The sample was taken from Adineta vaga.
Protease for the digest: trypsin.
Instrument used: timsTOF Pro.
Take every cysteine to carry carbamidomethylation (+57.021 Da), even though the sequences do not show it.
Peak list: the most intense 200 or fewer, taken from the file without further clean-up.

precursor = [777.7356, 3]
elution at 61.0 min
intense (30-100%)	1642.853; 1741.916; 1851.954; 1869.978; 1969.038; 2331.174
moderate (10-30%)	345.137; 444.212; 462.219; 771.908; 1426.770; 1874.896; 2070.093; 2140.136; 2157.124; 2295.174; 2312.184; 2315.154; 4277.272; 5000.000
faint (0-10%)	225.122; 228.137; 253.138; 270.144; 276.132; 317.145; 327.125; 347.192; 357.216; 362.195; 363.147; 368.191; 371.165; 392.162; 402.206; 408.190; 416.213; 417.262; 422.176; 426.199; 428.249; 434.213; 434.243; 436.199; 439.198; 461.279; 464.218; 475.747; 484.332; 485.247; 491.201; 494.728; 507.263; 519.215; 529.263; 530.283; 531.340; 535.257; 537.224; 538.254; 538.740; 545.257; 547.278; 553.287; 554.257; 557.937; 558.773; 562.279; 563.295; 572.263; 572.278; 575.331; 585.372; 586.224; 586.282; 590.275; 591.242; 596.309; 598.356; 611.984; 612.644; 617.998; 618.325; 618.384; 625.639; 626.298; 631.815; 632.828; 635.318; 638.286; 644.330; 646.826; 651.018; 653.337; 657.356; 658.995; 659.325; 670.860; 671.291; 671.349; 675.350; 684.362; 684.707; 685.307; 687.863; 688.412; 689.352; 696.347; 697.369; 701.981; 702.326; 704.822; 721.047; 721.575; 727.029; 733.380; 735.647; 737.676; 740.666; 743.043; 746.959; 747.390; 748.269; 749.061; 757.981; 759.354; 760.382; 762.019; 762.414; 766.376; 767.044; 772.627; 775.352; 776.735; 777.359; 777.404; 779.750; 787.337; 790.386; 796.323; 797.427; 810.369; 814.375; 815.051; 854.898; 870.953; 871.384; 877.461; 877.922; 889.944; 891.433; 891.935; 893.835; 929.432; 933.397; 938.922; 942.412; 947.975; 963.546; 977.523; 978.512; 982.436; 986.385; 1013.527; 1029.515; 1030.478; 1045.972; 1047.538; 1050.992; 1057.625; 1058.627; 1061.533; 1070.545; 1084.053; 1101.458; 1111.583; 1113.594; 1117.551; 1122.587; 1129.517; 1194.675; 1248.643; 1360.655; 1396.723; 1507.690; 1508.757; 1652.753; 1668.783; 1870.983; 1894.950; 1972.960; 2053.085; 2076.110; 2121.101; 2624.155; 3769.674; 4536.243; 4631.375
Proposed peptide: SSSTVQVTDTMHPTQLSGLLTK (very high, 99%)
PTMs: none | Calculated mass: 2330.1788 Da | Intensity explained: 49% | Bonds covered: 13 of 21 | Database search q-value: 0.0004 | Order taken from the database: T10-M11, P13-L16, S17-G18, L19-K22
Peak assignments:
345.137,b4-H2O
363.147,b4
416.213,internal STVQ
428.249,internal TVQV
444.212,b5-H2O
462.219,b5
572.263,b6-H2O
590.275,b6
618.384,y6
689.352,b7
790.386,b8
891.935,b17-H2O²⁺
929.432,b18²⁺
1057.625,y10
1070.545,y20-NH3²⁺
1084.053,b21-H2O²⁺
1122.587,y21²⁺
1194.675,y11
1426.770,y13
1642.853,y15
1741.916,y16
1851.954,y17-H2O
1869.978,y17
1870.983,y17 13C
1969.038,y18
2053.085,y19-NH3
2070.093,y19
2157.124,y20
2331.174,parent
Probable second peptide in the scan: QFYILCPDNAVTNEIDHKR, charge 3, m/z 778.38; its peaks: b2 276.132, b3 439.198, y6 797.427, y9 1111.583, y14 1668.783, y16 1894.950